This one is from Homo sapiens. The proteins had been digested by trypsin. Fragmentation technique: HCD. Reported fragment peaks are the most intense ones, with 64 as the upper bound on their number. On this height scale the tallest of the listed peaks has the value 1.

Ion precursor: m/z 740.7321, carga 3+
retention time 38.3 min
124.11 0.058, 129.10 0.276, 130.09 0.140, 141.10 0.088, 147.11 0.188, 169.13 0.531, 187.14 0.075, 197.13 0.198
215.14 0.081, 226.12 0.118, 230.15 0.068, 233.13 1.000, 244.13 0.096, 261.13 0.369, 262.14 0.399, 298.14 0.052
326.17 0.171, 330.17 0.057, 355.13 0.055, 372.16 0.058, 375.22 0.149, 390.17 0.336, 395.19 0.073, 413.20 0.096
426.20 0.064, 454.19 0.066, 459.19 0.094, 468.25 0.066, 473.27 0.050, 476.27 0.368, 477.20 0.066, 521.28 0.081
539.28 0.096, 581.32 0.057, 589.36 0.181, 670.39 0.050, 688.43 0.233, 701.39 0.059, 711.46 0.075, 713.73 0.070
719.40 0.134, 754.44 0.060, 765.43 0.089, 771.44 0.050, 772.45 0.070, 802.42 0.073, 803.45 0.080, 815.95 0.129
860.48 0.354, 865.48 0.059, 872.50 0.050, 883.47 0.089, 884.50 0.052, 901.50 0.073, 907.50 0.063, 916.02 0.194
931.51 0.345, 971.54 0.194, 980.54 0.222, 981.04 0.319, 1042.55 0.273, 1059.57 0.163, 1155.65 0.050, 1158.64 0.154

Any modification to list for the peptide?
Yes, the following: oxidation on M1.

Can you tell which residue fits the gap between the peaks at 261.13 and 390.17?
Delta = 129.04; match: glutamate (E) (residue mass 129.04).

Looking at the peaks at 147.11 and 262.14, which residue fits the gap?
The separation is 115.03, consistent with aspartate (D) at residue mass 115.03.

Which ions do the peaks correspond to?
147.11 is y1 +K | 262.14 is y2 +D | 375.22 is y3 +I | 476.27 is y4 +T | 589.36 is y5 +I | 688.43 is y6 +V | 803.45 is y7 +D | 860.48 is y8 +G | 931.51 is y9 +A | 1059.57 is y10 +Q | 1158.64 is y11 +V | 701.39 is y13++ +DK | 765.43 is y14++ +K | 815.95 is y15++ +T | 872.50 is y16++ +L | 916.02 is y17++ +S | 980.54 is y18++ +E | 261.13 is b2 +M(ox)I | 390.17 is b3 +E | 477.20 is b4 +S | 129.10 is y1-H2O | 130.09 is y1-NH3 | 244.13 is y2-H2O | 1042.55 is y10-NH3 | 521.28 is y10-H2O++ | 907.50 is y17-NH3++ | 971.54 is y18-H2O++ | 197.13 is b2-CH4SO | 326.17 is b3-CH4SO | 372.16 is b3-H2O | 413.20 is b4-CH4SO | 459.19 is b4-H2O | 233.13 is a2 | 719.40 is precursor-CH4SO+++ | 187.14 is internal LT-CO | 215.14 is internal LT | 230.15 is internal TK | 330.17 is internal IES | 473.27 is internal TKDK | 981.04 is y18++ iso1

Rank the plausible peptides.
M(ox)IESLTKDKVQAGDVITIDK (prob. 99%)

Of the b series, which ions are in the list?
b2, b3 and b4.